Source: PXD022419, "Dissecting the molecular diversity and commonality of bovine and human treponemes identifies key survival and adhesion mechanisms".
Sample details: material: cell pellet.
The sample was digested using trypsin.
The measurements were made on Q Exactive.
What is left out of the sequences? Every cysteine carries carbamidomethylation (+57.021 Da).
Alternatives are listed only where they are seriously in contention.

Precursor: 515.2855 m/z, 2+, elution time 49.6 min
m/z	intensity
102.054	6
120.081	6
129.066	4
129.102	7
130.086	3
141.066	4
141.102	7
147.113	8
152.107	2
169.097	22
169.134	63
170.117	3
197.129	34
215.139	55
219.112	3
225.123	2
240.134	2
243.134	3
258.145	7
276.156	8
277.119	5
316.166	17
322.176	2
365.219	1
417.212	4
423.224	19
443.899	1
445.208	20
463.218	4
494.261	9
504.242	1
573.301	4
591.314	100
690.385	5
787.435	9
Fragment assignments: y5 at 591.314, int(PV-CO) at 169.134, a2 at 215.139, int(PV) at 197.129, int(PA) at 169.097, int(PAFE) at 445.208, y3 at 423.224, int(PAF) at 316.166, y7 at 787.435, y4 at 494.261, y1 at 147.113, y2 at 276.156, y1-H2O at 129.102, int(PA-CO) at 141.102, y2-H2O at 258.145, a1 at 102.054, Imm-F at 120.081, y6 at 690.385, int(FE) at 277.119, y5-H2O at 573.301, y1-NH3 at 130.086, b2 at 243.134, int(AF) at 219.112, b3-H2O at 322.176, b2-H2O at 225.123, int(PVPA) at 365.219
Assignment: ELPVPAFEK
Match confidence: 99%
Formula: C49H76N10O14 | Calculated mass: 1028.5542 Da | Error: +2.1 ppm | Share of listed intensity explained: 95% | Cleavages seen: 7 of 8 | Observed mass: 1028.556 Da